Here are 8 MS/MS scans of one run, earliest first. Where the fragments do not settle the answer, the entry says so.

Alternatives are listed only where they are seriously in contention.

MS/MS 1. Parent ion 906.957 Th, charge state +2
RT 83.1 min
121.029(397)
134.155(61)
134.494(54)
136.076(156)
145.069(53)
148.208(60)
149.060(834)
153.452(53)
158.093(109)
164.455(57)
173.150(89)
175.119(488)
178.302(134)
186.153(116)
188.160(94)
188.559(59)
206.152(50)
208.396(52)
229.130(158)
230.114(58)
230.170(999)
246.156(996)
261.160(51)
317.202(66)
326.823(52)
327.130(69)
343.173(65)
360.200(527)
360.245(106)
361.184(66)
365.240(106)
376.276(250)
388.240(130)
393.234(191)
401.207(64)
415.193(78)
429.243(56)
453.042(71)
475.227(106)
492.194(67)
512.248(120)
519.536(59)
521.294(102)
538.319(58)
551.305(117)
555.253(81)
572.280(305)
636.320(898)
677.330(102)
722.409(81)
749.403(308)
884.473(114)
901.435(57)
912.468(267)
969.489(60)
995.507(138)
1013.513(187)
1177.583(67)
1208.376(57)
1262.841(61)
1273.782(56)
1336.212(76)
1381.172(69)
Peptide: (tmt)-YQDLYTVEPN(deam)NAR
Chance of being right: 0.70
Alternative assignments: (tmt)-YQDLYTVEPNN(deam)AR - 0.30
The site of the modification is ambiguous.
Neutral mass: 1811.899 Da
Peak labels, taking the likeliest candidate:
121.029(397) "?"
134.155(61) "?"
134.494(54) "?"
136.076(156) "imm(Y)"
145.069(53) "?"
148.208(60) "?"
149.060(834) "?"
153.452(53) "?"
158.093(109) "y1-NH3+"
164.455(57) "?"
173.150(89) "?"
175.119(488) "y1+"
178.302(134) "?"
186.153(116) "?"
188.160(94) "?"
188.559(59) "?"
206.152(50) "?"
208.396(52) "?"
229.130(158) "y2-NH3+"
230.114(58) "?"
230.170(999) "whole tag"
246.156(996) "y2+"
261.160(51) "?"
317.202(66) "?"
326.823(52) "?"
327.130(69) "int(PN(deam)N)"
343.173(65) "y3-NH3+"
360.200(527) "y3+"
360.245(106) "?"
361.184(66) "?"
365.240(106) "a1+"
376.276(250) "?"
388.240(130) "?"
393.234(191) "b1+"
401.207(64) "?"
415.193(78) "?"
429.243(56) "?"
453.042(71) "?"
475.227(106) "y4+"
492.194(67) "?"
512.248(120) "?"
519.536(59) "?"
521.294(102) "b2+"
538.319(58) "?"
551.305(117) "?"
555.253(81) "y5-NH3+"
572.280(305) "y5+"
636.320(898) "b3+"
677.330(102) "?"
722.409(81) "?"
749.403(308) "b4+"
884.473(114) "a5+"
901.435(57) "y8+"
912.468(267) "b5+"
969.489(60) "?"
995.507(138) "b6-H2O+"
1013.513(187) "b6+"
1177.583(67) "y10+"
1208.376(57) "?"
1262.841(61) "?"
1273.782(56) "?"
1336.212(76) "?"
1381.172(69) "?"

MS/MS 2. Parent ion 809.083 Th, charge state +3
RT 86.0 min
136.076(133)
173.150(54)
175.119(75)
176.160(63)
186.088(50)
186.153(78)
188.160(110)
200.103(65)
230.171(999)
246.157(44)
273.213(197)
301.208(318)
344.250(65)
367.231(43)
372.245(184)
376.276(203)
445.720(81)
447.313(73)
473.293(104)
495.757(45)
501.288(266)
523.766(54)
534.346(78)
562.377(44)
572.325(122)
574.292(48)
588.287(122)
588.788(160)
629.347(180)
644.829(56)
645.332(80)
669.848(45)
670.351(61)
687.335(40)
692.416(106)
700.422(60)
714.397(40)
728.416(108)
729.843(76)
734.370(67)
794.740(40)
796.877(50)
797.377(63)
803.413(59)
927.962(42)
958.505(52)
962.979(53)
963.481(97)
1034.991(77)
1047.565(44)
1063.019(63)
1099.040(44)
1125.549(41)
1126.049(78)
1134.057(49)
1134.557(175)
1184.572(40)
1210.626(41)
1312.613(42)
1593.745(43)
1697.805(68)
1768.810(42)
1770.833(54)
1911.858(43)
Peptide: no confident match
Neutral mass: 2424.227 Da

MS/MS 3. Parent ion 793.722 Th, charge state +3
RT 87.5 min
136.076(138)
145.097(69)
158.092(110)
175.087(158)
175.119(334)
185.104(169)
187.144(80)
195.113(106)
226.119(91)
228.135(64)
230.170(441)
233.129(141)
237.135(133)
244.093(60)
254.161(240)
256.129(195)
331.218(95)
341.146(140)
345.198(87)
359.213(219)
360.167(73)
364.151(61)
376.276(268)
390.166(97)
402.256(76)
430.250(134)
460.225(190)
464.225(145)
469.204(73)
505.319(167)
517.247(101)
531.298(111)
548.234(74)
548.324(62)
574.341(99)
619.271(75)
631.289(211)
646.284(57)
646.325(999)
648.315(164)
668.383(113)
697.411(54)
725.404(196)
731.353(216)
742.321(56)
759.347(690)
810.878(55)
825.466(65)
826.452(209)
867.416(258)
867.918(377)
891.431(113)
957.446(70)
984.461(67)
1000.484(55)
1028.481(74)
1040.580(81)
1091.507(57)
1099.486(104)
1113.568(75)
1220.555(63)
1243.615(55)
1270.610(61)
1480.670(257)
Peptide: (tmt)-EATDPRPYEAENAIESW(ox)R
Chance of being right: 0.75
Neutral mass: 2378.144 Da
Peak labels:
136.076(138) "imm(Y)"
145.097(69) "?"
158.092(110) "y1-NH3+"
175.087(158) "?"
175.119(334) "y1+"
185.104(169) "?"
187.144(80) "?"
195.113(106) "?"
226.119(91) "?"
228.135(64) "?"
230.170(441) "whole tag"
233.129(141) "?"
237.135(133) "?"
244.093(60) "?"
254.161(240) "?"
256.129(195) "?"
331.218(95) "a1+"
341.146(140) "?"
345.198(87) "?"
359.213(219) "b1+"
360.167(73) "y2-NH3+"
364.151(61) "int(YEA)"
376.276(268) "?"
390.166(97) "int(PYE)"
402.256(76) "a2+"
430.250(134) "b2+"
460.225(190) "?"
464.225(145) "y3+"
469.204(73) "?"
505.319(167) "?"
517.247(101) "?"
531.298(111) "b3+"
548.234(74) "?"
548.324(62) "?"
574.341(99) "?"
619.271(75) "?"
631.289(211) "?"
646.284(57) "?"
646.325(999) "b4+"
648.315(164) "?"
668.383(113) "?"
697.411(54) "?"
725.404(196) "?"
731.353(216) "?"
742.321(56) "?"
759.347(690) "?"
810.878(55) "?"
825.466(65) "?"
826.452(209) "?"
867.416(258) "y14++"
867.918(377) "y14++ isotope"
891.431(113) "y7+"
957.446(70) "?"
984.461(67) "?"
1000.484(55) "?"
1028.481(74) "?"
1040.580(81) "?"
1091.507(57) "y9+"
1099.486(104) "?"
1113.568(75) "?"
1220.555(63) "y10+"
1243.615(55) "?"
1270.610(61) "?"
1480.670(257) "y12+"

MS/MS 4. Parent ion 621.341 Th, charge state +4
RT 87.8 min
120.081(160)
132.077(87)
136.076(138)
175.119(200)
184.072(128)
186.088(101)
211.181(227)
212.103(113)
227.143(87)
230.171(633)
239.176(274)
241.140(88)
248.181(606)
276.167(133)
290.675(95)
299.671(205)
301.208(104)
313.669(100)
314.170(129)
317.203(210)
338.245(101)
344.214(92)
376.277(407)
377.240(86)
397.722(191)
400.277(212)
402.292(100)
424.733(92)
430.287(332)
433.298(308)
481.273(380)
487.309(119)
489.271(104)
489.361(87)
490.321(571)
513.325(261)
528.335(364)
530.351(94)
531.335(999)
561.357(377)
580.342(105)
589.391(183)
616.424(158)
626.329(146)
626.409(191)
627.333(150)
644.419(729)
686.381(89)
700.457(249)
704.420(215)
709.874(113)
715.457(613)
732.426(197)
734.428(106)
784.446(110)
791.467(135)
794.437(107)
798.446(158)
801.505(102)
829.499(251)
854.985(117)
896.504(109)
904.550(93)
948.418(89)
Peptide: (tmt)-AVQHSNVVINLIGREW(diox)ETR
Chance of being right: 0.35
Neutral mass: 2481.335 Da
Peak labels:
120.081(160) "?"
132.077(87) "?"
136.076(138) "?"
175.119(200) "y1+"
184.072(128) "?"
186.088(101) "?"
211.181(227) "?"
212.103(113) "?"
227.143(87) "?"
230.171(633) "whole tag"
239.176(274) "?"
241.140(88) "?"
248.181(606) "?"
276.167(133) "y2+"
290.675(95) "?"
299.671(205) "?"
301.208(104) "b1+"
313.669(100) "?"
314.170(129) "?"
317.203(210) "?"
338.245(101) "?"
344.214(92) "?"
376.277(407) "?"
377.240(86) "?"
397.722(191) "?"
400.277(212) "b2+"
402.292(100) "?"
424.733(92) "b6-H2O++"
430.287(332) "?"
433.298(308) "?"
481.273(380) "?"
487.309(119) "?"
489.271(104) "?"
489.361(87) "?"
490.321(571) "?"
513.325(261) "?"
528.335(364) "b3+"
530.351(94) "?"
531.335(999) "?"
561.357(377) "?"
580.342(105) "b9-H2O++"
589.391(183) "?"
616.424(158) "?"
626.329(146) "?"
626.409(191) "?"
627.333(150) "?"
644.419(729) "?"
686.381(89) "?"
700.457(249) "?"
704.420(215) "?"
709.874(113) "y11++"
715.457(613) "?"
732.426(197) "?"
734.428(106) "?"
784.446(110) "?"
791.467(135) "?"
794.437(107) "?"
798.446(158) "?"
801.505(102) "?"
829.499(251) "?"
854.985(117) "?"
896.504(109) "?"
904.550(93) "?"
948.418(89) "y7-NH3+"

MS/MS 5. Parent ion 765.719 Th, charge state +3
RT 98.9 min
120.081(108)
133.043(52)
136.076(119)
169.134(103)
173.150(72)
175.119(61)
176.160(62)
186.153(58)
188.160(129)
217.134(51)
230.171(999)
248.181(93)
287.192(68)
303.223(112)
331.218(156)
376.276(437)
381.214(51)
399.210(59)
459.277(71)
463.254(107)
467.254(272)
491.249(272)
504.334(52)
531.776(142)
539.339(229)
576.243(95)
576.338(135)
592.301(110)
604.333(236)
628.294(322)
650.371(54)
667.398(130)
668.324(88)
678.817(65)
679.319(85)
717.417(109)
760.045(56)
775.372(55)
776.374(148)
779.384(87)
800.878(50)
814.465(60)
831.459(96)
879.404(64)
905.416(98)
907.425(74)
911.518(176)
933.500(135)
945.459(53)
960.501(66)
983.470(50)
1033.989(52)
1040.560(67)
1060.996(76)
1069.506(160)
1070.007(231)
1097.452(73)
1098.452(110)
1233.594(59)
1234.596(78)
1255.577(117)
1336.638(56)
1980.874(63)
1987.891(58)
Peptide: (tmt)-TC(cam)LLNETGDEPFQYK(tmt) + a sodium ion in place of a proton (+21.982 Da) (site open)
Chance of being right: 0.90
Neutral mass: 2294.135 Da
Peak labels:
120.081(108) "imm(F)"
133.043(52) "imm(C(cam))"
136.076(119) "imm(Y)"
169.134(103) "?"
173.150(72) "?"
175.119(61) "?"
176.160(62) "?"
186.153(58) "?"
188.160(129) "?"
217.134(51) "?"
230.171(999) "whole tag"
248.181(93) "?"
287.192(68) "?"
303.223(112) "a1+"
331.218(156) "b1+"
376.276(437) "y1+"
381.214(51) "?"
399.210(59) "?"
459.277(71) "?"
463.254(107) "a2+"
467.254(272) "?"
491.249(272) "b2+"
504.334(52) "?"
531.776(142) "?"
539.339(229) "y2+"
576.243(95) "?"
576.338(135) "a3+"
592.301(110) "?"
604.333(236) "b3+"
628.294(322) "?"
650.371(54) "y3-NH3+"
667.398(130) "y3+"
668.324(88) "y9++"
678.817(65) "?"
679.319(85) "?"
717.417(109) "b4+"
760.045(56) "precursor-NH3+++"
775.372(55) "?"
776.374(148) "?"
779.384(87) "?"
800.878(50) "?"
814.465(60) "y4+"
831.459(96) "b5+"
879.404(64) "?"
905.416(98) "?"
907.425(74) "?"
911.518(176) "y5+"
933.500(135) "?"
945.459(53) "?"
960.501(66) "b6+"
983.470(50) "?"
1033.989(52) "?"
1040.560(67) "y6+"
1060.996(76) "?"
1069.506(160) "?"
1070.007(231) "?"
1097.452(73) "?"
1098.452(110) "?"
1233.594(59) "?"
1234.596(78) "y8+"
1255.577(117) "b9+"
1336.638(56) "?"
1980.874(63) "?"
1987.891(58) "?"

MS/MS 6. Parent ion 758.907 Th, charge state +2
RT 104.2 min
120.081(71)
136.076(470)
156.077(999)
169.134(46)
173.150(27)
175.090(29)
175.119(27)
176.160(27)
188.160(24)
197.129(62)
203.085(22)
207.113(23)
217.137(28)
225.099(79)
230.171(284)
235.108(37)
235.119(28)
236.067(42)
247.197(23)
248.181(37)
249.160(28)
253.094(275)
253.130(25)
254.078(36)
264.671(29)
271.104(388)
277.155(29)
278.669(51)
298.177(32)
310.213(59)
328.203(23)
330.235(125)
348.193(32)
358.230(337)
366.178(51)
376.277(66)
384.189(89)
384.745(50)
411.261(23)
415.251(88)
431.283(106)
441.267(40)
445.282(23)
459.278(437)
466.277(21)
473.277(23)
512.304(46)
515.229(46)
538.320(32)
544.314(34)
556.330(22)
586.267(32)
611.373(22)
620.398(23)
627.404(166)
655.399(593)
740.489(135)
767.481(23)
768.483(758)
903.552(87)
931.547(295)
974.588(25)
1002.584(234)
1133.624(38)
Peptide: (tmt)-QTPVLYAMLDH
Chance of being right: 0.99
Modified residues: a TMT 6/10/11-plex tag on the N-terminus | Elemental formula: C66[13C]4H110N15[15N]O19S | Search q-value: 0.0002 | Neutral mass: 1515.799 Da | Residues the ladder does not order: none
Peak labels:
120.081(71) "?"
136.076(470) "imm(Y)"
156.077(999) "y1+"
169.134(46) "int(PV-CO)"
173.150(27) "?"
175.090(29) "int(AM-CO)"
175.119(27) "?"
176.160(27) "?"
188.160(24) "?"
197.129(62) "int(PV)"
203.085(22) "int(AM)"
207.113(23) "int(YA-CO)"
217.137(28) "?"
225.099(79) "?"
230.171(284) "whole tag"
235.108(37) "int(YA)"
235.119(28) "?"
236.067(42) "?"
247.197(23) "?"
248.181(37) "?"
249.160(28) "int(LY-CO)"
253.094(275) "y2-H2O+"
253.130(25) "?"
254.078(36) "?"
264.671(29) "?"
271.104(388) "y2+"
277.155(29) "int(LY)"
278.669(51) "?"
298.177(32) "int(TPV)"
310.213(59) "int(PVL)"
328.203(23) "?"
330.235(125) "a1+"
348.193(32) "int(LYA)"
358.230(337) "b1+"
366.178(51) "y3-H2O+"
376.277(66) "?"
384.189(89) "y3+"
384.745(50) "?"
411.261(23) "int(TPVL)"
415.251(88) "?"
431.283(106) "a2+"
441.267(40) "b2-H2O+"
445.282(23) "?"
459.278(437) "b2+"
466.277(21) "?"
473.277(23) "int(PVLY)"
512.304(46) "?"
515.229(46) "y4+"
538.320(32) "b3-H2O+"
544.314(34) "int(PVLYA)"
556.330(22) "b3+"
586.267(32) "y5+"
611.373(22) "?"
620.398(23) "?"
627.404(166) "a4+"
655.399(593) "b4+"
740.489(135) "a5+"
767.481(23) "?"
768.483(758) "b5+"
903.552(87) "a6+"
931.547(295) "b6+"
974.588(25) "a7+"
1002.584(234) "b7+"
1133.624(38) "b8+"

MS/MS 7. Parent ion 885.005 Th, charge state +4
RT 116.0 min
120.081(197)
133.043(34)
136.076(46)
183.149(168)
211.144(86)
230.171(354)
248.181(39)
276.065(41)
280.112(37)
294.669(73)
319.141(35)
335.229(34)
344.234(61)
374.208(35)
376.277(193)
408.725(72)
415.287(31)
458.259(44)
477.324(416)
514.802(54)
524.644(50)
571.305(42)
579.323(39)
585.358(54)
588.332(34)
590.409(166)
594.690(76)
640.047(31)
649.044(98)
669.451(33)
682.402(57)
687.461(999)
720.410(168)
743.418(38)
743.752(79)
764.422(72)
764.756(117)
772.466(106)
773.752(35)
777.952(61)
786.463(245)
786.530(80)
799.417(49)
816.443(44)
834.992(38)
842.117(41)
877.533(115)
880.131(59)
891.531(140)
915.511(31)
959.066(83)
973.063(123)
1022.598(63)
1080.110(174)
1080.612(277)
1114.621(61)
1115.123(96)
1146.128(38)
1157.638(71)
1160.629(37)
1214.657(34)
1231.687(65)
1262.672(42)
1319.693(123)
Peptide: (tmt)-SRDVEVLEGK(tmt)PIYVDC(cam)FGNLVPLTK(tmt) selected as M+1
Chance of being right: 0.95
Modified residues: a TMT 6/10/11-plex tag on the N-terminus, a TMT 6/10/11-plex tag on K10, carbamidomethylation on C16 and a TMT 6/10/11-plex tag on K25 | Elemental formula: C152[13C]12H266N35[15N]3O45S | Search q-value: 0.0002 | Neutral mass: 3535.991 Da (M+1 peak) | Residues the ladder does not order: S1-D3, V4-E5, F17-L20
Peak labels:
120.081(197) "imm(F)"
133.043(34) "imm(C(cam))"
136.076(46) "imm(Y)"
183.149(168) "int(PI-CO)"
211.144(86) "int(PI)"
230.171(354) "whole tag"
248.181(39) "?"
276.065(41) "int(DC(cam))"
280.112(37) "?"
294.669(73) "b3++"
319.141(35) "int(FGN)"
335.229(34) "y4-H2O++"
344.234(61) "y4++"
374.208(35) "int(PIY)"
376.277(193) "y1+"
408.725(72) "b5++"
415.287(31) "int(GK(tmt))"
458.259(44) "b6++"
477.324(416) "y2+"
514.802(54) "b7++"
524.644(50) "b10+++"
571.305(42) "b3-NH3+"
579.323(39) "b8++"
585.358(54) "?"
588.332(34) "b3+"
590.409(166) "y3+"
594.690(76) "b12+++"
640.047(31) "?"
649.044(98) "b13+++"
669.451(33) "y4-H2O+"
682.402(57) "?"
687.461(999) "y4+"
720.410(168) "b15+++"
743.418(38) "?"
743.752(79) "?"
764.422(72) "?"
764.756(117) "?"
772.466(106) "?"
773.752(35) "b16+++"
777.952(61) "b10-NH3++"
786.463(245) "b10++"
786.530(80) "y5+"
799.417(49) "b5-NH3+"
816.443(44) "b5+"
834.992(38) "b11++"
842.117(41) "?"
877.533(115) "?"
880.131(59) "?"
891.531(140) "b12++"
915.511(31) "b6+"
959.066(83) "?"
973.063(123) "b13++"
1022.598(63) "b14++"
1080.110(174) "b15++"
1080.612(277) "b15++ isotope"
1114.621(61) "?"
1115.123(96) "?"
1146.128(38) "?"
1157.638(71) "b8+"
1160.629(37) "?"
1214.657(34) "b9+"
1231.687(65) "?"
1262.672(42) "?"
1319.693(123) "?"

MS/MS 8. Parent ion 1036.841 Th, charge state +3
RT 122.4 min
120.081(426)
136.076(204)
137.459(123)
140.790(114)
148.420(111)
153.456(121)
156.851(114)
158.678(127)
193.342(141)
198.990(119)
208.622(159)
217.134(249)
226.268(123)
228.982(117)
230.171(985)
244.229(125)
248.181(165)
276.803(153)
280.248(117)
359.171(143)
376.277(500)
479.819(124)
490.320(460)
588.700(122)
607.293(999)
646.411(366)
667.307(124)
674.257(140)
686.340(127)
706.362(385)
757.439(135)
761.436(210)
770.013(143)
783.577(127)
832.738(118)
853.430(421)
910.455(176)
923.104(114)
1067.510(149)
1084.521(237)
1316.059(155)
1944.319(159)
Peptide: (tmt)-FDDVFGSSLSSDPFNFNNQN(deam)GVNK(tmt)
Chance of being right: 0.90
Modified residues: a TMT 6/10/11-plex tag on the N-terminus, deamidation on N20 and a TMT 6/10/11-plex tag on K24 | Elemental formula: C132[13C]8H204N32[15N]2O46 | Neutral mass: 3107.501 Da | Residues the ladder does not order: F1-D3, L9-Q19, G21-V22
Peak labels:
120.081(426) "imm(F)"
136.076(204) "?"
137.459(123) "?"
140.790(114) "?"
148.420(111) "?"
153.456(121) "?"
156.851(114) "?"
158.678(127) "?"
193.342(141) "?"
198.990(119) "?"
208.622(159) "?"
217.134(249) "?"
226.268(123) "?"
228.982(117) "?"
230.171(985) "whole tag"
244.229(125) "?"
248.181(165) "?"
276.803(153) "?"
280.248(117) "?"
359.171(143) "int(PFN)"
376.277(500) "y1+"
479.819(124) "?"
490.320(460) "y2+"
588.700(122) "?"
607.293(999) "b3+"
646.411(366) "y4+"
667.307(124) "?"
674.257(140) "?"
686.340(127) "?"
706.362(385) "b4+"
757.439(135) "?"
761.436(210) "y5+"
770.013(143) "?"
783.577(127) "?"
832.738(118) "?"
853.430(421) "b5+"
910.455(176) "b6+"
923.104(114) "?"
1067.510(149) "?"
1084.521(237) "b8+"
1316.059(155) "?"
1944.319(159) "?"

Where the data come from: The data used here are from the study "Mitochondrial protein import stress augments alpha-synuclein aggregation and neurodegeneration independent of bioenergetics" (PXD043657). Species sampled: Mus musculus. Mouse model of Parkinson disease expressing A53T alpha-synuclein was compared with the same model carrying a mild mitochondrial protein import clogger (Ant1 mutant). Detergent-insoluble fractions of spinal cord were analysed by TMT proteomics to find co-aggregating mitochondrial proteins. Sample details: material: spinal cord, Triton X-100 insoluble fraction; extract: 0.5% Triton X-100 insoluble fraction. Digestion: trypsin. Which instrument? Orbitrap Fusion Lumos.